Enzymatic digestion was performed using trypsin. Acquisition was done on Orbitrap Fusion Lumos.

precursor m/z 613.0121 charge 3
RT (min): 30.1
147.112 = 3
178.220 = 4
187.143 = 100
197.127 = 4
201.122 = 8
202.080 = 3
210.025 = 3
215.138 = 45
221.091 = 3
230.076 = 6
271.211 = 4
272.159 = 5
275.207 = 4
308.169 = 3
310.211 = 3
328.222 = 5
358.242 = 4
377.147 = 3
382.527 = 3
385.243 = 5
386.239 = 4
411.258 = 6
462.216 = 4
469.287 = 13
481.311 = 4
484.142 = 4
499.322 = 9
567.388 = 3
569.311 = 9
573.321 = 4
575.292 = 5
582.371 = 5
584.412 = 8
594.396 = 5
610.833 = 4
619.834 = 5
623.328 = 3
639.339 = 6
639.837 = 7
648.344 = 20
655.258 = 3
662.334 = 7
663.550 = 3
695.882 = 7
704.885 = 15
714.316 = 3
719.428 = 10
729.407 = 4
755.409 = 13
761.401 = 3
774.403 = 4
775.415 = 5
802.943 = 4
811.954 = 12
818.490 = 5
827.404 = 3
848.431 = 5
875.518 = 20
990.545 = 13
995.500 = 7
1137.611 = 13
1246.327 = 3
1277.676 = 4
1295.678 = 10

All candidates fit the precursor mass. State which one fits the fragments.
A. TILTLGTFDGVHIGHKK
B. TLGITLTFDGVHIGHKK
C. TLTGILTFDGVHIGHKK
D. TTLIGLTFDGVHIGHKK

Chosen: A (TILTLGTFDGVHIGHKK).

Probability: 99%
Ions assigned: 147.112 y1; 187.143 a2; 197.127 b2-H2O; 215.138 b2; 272.159 int. TLG; 275.207 y2; 308.169 int. HIG; 310.211 b3-H2O; 328.222 b3; 385.243 int. LTLG; 411.258 b4-H2O; 469.287 y4; 569.311 y10++; 582.371 y5; 610.833 y11-H2O++; 619.834 y11++; 639.339 y12-H2O++; 639.837 y12-H2O++ iso1; 648.344 y12++; 695.882 y13-H2O++; 704.885 y13++; 719.428 y6; 755.409 y14++; 802.943 y15-H2O++; 811.954 y15++; 818.490 y7; 875.518 y8; 990.545 y9; 1137.611 y10; 1277.676 y12-H2O; 1295.678 y12